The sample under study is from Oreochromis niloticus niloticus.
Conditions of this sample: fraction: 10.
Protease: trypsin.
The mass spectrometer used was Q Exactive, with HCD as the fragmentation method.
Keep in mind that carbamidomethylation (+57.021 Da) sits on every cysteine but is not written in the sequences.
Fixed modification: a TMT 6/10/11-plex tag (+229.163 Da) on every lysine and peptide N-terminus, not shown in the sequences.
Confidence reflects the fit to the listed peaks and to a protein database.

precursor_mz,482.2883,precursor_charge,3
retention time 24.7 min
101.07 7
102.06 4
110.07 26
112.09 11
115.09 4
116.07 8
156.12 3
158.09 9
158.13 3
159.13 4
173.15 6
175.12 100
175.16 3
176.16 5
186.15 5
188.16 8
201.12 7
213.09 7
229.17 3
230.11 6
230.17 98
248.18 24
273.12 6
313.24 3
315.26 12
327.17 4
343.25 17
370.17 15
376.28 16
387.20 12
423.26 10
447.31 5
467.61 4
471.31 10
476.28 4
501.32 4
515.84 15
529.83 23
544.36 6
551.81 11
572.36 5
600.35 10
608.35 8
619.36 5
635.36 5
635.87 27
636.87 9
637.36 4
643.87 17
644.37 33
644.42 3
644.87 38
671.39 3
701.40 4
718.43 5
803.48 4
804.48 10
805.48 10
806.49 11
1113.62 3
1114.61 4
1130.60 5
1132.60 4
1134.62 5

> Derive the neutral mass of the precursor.
It is 1443.843 Da, since (m/z − 1.00728) × 3 gives that value.

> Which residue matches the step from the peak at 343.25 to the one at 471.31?
A difference of 128.06 is observed; it matches glutamine (Q), residue mass 128.06.

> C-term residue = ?
That is arginine (R).

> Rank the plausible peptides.
- LQETKPDR, confident

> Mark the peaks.
Imm-Q (101.07), Imm-E (102.06), Imm-R-NH3 (112.09), y1-NH3 (158.09), y1 (175.12), intact tag (230.17), y2-NH3 (273.12), a1 (315.26), b1 (343.25), y3-NH3 (370.17), y3 (387.20), y5++ (423.26), b2 (471.31), precursor-H2O+++ (476.28), b5++ (529.83), y7++ (551.81), a3 (572.36), b3 (600.35), b7++ (635.87), internal-TKPD (671.39), b4 (701.40)

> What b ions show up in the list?
b1, b2, b3, b4, b5 and b7.

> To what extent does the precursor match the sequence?
The calculated m/z comes out at 482.2890, for an error of -1.4 ppm.

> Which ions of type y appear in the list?
y1, y3, y5 and y7.